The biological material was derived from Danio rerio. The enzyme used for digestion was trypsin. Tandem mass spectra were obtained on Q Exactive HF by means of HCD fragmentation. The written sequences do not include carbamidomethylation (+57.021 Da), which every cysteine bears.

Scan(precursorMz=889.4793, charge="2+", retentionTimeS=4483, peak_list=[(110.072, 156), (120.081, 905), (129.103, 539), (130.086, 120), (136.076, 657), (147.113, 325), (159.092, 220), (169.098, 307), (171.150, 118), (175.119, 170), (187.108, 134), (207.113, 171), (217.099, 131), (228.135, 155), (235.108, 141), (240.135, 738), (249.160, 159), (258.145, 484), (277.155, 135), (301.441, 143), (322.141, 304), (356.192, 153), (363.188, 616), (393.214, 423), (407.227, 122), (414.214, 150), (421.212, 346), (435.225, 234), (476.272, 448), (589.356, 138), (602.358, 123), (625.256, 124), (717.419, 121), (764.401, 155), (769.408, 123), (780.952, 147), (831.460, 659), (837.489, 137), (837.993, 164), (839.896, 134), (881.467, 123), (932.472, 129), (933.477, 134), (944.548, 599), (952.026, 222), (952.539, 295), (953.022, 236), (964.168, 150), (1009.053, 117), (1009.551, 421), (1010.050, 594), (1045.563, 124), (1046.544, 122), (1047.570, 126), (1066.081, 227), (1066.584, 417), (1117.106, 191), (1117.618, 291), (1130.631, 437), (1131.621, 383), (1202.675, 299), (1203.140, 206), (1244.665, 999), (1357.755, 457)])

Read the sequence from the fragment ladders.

Precursor m/z 889.4793 at 2+ works out to 1776.944 Da neutral mass.

y ladder from the C-terminus, baseline water + proton = 19.018:
y1 147.113: +128.095 = K
y3 363.188: +216.075 = perhaps D + T, or E + S (order unknown)
y4 476.272: +113.084 = L/I
y5 589.356: +113.084 = L/I
y6 717.419: +128.063 = Q
y7 831.460: +114.041 = N
y8 944.548: +113.088 = L/I
y9 1130.631: +186.083 = W
y10 1244.665: +114.034 = N
y11 1357.755: +113.090 = L/I
What remains between the final y ion and the whole peptide (MH+)? 420.20 = an unread stretch

b series, N-terminal residue first, counted from a proton (1.007):
b2 187.108: +186.101 = perhaps S + V (order unknown)
b3 258.145: +71.037 = A
b4 421.212: +163.067 = Y

Together the steps give [gap 186.101]AYLNWLNQLL[gap 216.075]K, with each open stretch written as its mass. Leu and Ile weigh the same, so both are written L.

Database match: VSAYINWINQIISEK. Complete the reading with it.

186.101 = VS (calculated 186.100)
216.075 = SE (calculated 216.075)
Peptide mass: 1776.941 Da (calculated).

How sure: 0.99
Ions assigned:
y1-H2O 129.103
y1-NH3 130.086
immonium Y 136.076
y1 147.113
immonium W 159.092
b2-H2O 169.098
b2 187.108
int(AY-CO) 207.113
int(IN) 228.135
int(AY) 235.108
b3-H2O 240.135
int(YI-CO) 249.160
b3 258.145
int(YI) 277.155
int(SAY) 322.141
int(INQ) 356.192
y3 363.188
a4 393.214
y7-H2O²⁺ 407.227
int(INW) 414.214
b4 421.212
int(SAYI) 435.225
y4 476.272
y5 589.356
y6 717.419
y7 831.460
y8 944.548
y9 1130.631
y10 1244.665
y11 1357.755